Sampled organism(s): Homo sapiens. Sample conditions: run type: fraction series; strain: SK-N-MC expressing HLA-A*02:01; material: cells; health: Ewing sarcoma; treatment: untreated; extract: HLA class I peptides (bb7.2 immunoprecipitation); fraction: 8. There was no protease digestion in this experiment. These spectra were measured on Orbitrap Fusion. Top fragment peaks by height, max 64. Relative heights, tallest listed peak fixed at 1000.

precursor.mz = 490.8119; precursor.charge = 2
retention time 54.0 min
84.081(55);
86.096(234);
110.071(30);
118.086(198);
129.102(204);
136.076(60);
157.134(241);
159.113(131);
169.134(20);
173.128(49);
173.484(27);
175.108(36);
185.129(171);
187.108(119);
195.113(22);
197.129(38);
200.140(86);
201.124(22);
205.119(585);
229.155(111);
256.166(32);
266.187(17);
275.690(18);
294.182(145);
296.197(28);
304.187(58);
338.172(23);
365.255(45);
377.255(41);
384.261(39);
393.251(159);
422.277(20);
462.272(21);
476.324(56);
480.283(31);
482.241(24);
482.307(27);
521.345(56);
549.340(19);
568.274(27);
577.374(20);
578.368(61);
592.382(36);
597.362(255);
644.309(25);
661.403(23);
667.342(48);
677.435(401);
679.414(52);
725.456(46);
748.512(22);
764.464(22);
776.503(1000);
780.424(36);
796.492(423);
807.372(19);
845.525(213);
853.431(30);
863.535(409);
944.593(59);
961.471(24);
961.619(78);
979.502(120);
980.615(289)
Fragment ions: {"y1+": 118.086, "y2+": 205.119, "y3+": 304.187, "y6+": 597.362, "y7+": 725.456, "y8+": 796.492, "b2+": 185.129, "b3+": 256.166, "b4+": 384.261, "b6+": 578.368, "b7+": 677.435, "b8+": 776.503, "b9+": 863.535, "y2-H2O+": 187.108, "b9-H2O+": 845.525, "a2+": 157.134, "a8+": 748.512, "precursor+": 980.615, "PV-CO internal": 169.134, "PP internal": 195.113, "PV internal": 197.129, "AK internal": 200.140, "PPV internal": 294.182, "PVV internal": 296.197, "PPVV internal": 393.251, "KPPV internal": 422.277, "PPVVS internal": 480.283, "immonium K-NH3": 84.081, "immonium L/I": 86.096}
Peptide matches:
#1 ALAKPPVVSV, probability 99%
PTMs: none; Elemental formula: C46H81N11O12; Precursor mass error: +2.7 ppm; Matched intensity: 77%; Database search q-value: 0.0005; Organism: Homo sapiens; Precursor neutral mass: 979.609 Da